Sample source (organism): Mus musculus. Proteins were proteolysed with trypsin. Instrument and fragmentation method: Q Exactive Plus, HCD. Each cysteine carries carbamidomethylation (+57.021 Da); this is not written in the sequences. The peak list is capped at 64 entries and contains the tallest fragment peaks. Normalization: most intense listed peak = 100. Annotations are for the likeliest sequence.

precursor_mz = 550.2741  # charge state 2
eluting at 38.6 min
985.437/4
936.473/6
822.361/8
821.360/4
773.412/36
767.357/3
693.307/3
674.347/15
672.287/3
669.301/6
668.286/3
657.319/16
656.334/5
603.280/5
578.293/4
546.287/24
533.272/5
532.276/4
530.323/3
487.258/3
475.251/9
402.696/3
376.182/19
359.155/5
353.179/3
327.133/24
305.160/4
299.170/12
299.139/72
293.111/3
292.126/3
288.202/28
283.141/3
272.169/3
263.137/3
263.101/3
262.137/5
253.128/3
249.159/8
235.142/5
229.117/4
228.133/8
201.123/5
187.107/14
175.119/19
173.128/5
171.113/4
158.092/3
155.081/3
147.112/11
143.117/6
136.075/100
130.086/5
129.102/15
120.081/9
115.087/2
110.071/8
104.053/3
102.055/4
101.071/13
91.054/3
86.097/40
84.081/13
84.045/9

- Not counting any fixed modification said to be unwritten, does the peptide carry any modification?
  None.

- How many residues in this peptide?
  Its length is 9 residues.

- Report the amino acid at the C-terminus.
  K = lysine.

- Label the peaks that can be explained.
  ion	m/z
Imm-Q-NH3	84.05
Imm-K-NH3	84.08
Imm-Q	101.07
y1-H2O	129.10
y1-NH3	130.09
Imm-Y	136.08
internal AV-CO	143.12
y1	147.11
internal AV	171.11
internal VQ	228.13
internal YV-CO	235.14
y2	262.14
internal YV	263.14
a2	299.14
internal VQA	299.17
b2	327.13
y3-NH3	359.16
y3	376.18
y4	475.25
y5	546.29
y6-H2O	656.33
y6-NH3	657.32
y6	674.35
y7	773.41
y8	936.47

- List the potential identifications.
  YYVQAVNDK - 0.99